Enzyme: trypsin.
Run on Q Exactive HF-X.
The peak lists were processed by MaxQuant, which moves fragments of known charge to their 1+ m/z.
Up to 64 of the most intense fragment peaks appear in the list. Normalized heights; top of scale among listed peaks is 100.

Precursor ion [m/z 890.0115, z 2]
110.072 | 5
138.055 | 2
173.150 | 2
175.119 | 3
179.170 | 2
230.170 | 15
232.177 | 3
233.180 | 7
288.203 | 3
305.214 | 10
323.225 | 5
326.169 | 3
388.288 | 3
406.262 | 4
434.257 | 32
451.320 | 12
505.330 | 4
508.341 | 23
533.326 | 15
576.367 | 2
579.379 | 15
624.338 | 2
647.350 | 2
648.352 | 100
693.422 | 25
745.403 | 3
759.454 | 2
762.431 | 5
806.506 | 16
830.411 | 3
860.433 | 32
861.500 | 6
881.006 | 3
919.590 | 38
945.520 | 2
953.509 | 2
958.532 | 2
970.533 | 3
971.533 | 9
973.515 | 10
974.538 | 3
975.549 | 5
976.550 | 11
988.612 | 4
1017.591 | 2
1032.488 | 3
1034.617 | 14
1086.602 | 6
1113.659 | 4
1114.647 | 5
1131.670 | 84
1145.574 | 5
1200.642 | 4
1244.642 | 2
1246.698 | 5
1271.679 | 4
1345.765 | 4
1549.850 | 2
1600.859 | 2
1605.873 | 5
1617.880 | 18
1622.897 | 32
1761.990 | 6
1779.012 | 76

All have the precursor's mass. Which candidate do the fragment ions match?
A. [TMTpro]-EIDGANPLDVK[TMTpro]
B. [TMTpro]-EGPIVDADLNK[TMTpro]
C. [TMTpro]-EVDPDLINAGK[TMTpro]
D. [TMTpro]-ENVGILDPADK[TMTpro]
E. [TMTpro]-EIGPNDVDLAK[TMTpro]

Select C ([TMTpro]-EVDPDLINAGK[TMTpro]). Compare the matched b and y ions: 3 for A, 3 for B, 19 for C, 3 for D and 3 for E.

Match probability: 0.99
Labelled peaks:
451.32 y1+
508.34 y2+
579.38 y3+
693.42 y4+
806.51 y5+
919.59 y6+
1034.62 y7+
1131.67 y8+
1246.70 y9+
1345.77 y10+
434.26 b1+
533.33 b2+
648.35 b3+
745.40 b4+
860.43 b5+
973.52 b6+
1086.60 b7+
1200.64 b8+
1271.68 b9+
1017.59 y7-NH3+
1113.66 y8-H2O+
1114.65 y8-NH3+
406.26 a1+
505.33 a2+
945.52 a6+
881.01 prec-H2O++
1779.01 prec+
326.17 int(PDL)
624.34 int(PDLINA)
305.21 tag ion